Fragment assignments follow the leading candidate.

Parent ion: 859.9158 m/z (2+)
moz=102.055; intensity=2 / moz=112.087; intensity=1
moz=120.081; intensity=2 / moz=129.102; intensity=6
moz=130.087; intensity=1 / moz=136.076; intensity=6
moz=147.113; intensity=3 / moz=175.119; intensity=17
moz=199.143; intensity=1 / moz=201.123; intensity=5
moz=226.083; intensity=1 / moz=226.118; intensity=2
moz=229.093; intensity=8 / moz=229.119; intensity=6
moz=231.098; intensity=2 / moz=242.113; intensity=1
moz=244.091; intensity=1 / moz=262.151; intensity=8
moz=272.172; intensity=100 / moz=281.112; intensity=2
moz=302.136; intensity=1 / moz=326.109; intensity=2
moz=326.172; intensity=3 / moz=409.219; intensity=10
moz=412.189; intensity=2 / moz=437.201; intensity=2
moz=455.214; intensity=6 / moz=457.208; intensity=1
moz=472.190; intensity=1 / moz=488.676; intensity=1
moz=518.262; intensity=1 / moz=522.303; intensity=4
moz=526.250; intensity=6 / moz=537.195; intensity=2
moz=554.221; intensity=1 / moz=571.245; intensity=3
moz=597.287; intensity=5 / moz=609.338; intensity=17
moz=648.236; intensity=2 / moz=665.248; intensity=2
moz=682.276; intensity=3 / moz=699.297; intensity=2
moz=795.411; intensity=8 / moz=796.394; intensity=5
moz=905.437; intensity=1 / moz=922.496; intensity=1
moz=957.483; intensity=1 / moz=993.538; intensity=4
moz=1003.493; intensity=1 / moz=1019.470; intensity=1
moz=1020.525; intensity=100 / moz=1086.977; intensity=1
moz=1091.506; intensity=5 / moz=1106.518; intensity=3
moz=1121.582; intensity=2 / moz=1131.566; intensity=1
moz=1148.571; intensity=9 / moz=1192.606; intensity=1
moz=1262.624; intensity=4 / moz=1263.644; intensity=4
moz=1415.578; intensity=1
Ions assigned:
mz,ion
175.12,y1
262.15,y2
409.22,y3
522.30,y4
609.34,y5
795.41,y6
1020.53,y8
1148.57,y9
1262.62,y10
229.12,b2
457.21,b4
571.25,b5
699.30,b6
1003.49,y8-NH3
1131.57,y9-NH3
554.22,b5-NH3
682.28,b6-NH3
201.12,a2
226.08,int. EN-H2O
226.12,int. QP
229.09,int. NN
244.09,int. EN
102.06,E immonium
112.09,R-NH3 immonium
120.08,F immonium
Peptide matches:
#1 VENNNQPQWSLFSR, 0.99
Modifications: none | Backbone bonds with an ion: 10 of 13 | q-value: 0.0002 | Protein match: Retrotransposon hot spot (RHS) protein, putative (3B10.180, Q584M8) | Position in protein: 37-50 | Taxon: Trypanosoma brucei | Order taken from the database: V1-E2, P7-Q8

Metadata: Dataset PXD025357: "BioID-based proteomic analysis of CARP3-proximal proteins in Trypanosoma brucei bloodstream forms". Species of origin: Trypanosoma brucei. Sample conditions: material: cells; time: bloodstream form. Protease for the digest: trypsin. Data were collected on Q Exactive. Charge deconvolution was applied to those fragments whose charge was readable.